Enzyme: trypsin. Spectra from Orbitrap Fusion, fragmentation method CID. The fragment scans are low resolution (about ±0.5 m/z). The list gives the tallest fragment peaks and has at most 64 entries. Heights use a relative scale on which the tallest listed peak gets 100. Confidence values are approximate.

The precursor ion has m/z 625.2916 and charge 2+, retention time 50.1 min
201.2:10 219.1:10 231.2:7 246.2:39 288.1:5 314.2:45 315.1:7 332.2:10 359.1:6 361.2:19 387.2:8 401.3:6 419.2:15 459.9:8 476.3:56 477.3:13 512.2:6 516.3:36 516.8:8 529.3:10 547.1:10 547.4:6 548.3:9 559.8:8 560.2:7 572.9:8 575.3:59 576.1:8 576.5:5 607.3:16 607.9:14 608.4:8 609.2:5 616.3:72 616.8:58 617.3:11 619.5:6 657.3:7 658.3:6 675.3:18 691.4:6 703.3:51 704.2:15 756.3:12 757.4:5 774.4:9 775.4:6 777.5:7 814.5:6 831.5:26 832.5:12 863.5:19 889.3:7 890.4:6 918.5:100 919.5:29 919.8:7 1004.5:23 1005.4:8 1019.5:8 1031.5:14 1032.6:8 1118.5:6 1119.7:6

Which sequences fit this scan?
MSISQQVDDAR
Match confidence: high, 99%

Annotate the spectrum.
201.2 [b2-H2O]; 219.1 [b2]; 246.2 [y2]; 288.1 [y5++]; 314.2 [b3-H2O]; 332.2 [b3]; 361.2 [y3]; 401.3 [b4-H2O]; 419.2 [b4]; 459.9 [y8++]; 476.3 [y4]; 477.3 [y4 iso1]; 516.3 [y9++]; 529.3 [b5-H2O]; 547.4 [b5]; 559.8 [y10++]; 575.3 [y5]; 616.3 [p-H2O++]; 657.3 [b6-H2O]; 675.3 [b6]; 703.3 [y6]; 704.2 [y6 iso1]; 756.3 [b7-H2O]; 774.4 [b7]; 814.5 [y7-NH3]; 831.5 [y7]; 832.5 [y7 iso1]; 889.3 [b8]; 918.5 [y8]; 919.5 [y8 iso1]; 1004.5 [b9]; 1005.4 [b9 iso1]; 1031.5 [y9]; 1032.6 [y9 iso1]; 1118.5 [y10]

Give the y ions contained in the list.
y2, y3, y4, y5, y6, y7, y8, y9 and y10.

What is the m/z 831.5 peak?
The peak at m/z 831.5 comes from y7, that is, the last 7 residues (QQVDDAR), charge 1+.

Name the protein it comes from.
enoyl-[acyl-carrier-protein] reductase (AB1Y20_004257, A0AB34J974), residues 89 to 99.

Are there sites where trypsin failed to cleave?
Missed cleavages: none.